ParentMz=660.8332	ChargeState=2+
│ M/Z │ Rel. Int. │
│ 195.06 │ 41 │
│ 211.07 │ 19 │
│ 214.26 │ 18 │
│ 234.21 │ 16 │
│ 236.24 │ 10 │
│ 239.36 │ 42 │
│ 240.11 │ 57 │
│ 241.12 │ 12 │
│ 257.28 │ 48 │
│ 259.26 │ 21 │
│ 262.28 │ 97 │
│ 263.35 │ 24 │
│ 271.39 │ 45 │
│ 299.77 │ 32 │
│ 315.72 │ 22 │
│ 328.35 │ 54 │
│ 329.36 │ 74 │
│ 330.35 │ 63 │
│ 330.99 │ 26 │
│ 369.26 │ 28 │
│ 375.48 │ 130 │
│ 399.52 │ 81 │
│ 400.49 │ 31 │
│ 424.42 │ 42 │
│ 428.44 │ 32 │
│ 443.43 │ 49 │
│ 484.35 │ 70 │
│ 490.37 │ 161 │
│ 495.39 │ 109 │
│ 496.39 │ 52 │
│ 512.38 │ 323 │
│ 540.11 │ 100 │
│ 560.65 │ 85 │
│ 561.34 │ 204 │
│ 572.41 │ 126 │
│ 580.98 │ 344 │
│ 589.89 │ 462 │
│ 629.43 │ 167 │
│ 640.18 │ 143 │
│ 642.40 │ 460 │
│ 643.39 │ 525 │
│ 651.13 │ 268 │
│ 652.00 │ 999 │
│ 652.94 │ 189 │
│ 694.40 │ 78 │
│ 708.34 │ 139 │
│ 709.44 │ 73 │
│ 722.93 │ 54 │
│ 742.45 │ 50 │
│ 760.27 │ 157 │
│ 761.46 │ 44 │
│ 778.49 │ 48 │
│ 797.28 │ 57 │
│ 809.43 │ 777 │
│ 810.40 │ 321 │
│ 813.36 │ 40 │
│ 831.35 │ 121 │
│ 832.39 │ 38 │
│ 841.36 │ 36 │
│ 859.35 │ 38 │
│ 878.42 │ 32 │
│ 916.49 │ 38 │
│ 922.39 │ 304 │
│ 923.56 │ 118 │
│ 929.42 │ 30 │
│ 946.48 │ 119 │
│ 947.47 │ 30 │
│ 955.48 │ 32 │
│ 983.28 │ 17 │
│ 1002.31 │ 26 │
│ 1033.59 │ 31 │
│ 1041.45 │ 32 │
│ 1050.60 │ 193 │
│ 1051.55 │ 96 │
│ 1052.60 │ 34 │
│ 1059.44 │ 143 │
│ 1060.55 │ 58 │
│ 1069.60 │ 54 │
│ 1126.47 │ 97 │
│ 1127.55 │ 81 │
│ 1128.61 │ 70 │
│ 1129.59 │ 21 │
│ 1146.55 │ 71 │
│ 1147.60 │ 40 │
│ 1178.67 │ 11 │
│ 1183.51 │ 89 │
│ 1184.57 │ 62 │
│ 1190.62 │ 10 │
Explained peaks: 262.28 y2, 375.48 y3, 484.35 a5, 490.37 y4, 495.39 b5-NH3, 512.38 b5, 561.34 y5, 580.98 y10-H2O++, 589.89 y10++, 652.00 precursor-H2O++, 708.34 y6, 709.44 y6 isotope, 742.45 b7-H2O, 760.27 b7, 761.46 b7 isotope, 809.43 y7, 810.40 y7 isotope, 813.36 b8-H2O, 831.35 b8, 832.39 b8 isotope, 922.39 y8, 923.56 y8 isotope, 929.42 b9-NH3, 946.48 b9, 947.47 b9 isotope, 1033.59 y9-NH3, 1041.45 b10-H2O, 1050.60 y9, 1051.55 y9 isotope, 1059.44 b10, 1060.55 b10 isotope, 1146.55 b11, 1147.60 b11 isotope
Top candidate: AAQQLTM[Oxidation]ADLSR, 99%
Modified residues: oxidation on M7
Calculated monoisotopic mass: 1319.6503 Da
Cleavage: one end was not made by the enzyme

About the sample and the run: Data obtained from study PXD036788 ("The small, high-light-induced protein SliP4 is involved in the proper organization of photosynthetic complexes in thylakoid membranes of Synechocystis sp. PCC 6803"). The biological source of the sample is Synechocystis sp. PCC 6803. The digestion used trypsin. Acquisition instrument: LTQ Orbitrap Velos. Fragment tolerance: 0.5 m/z.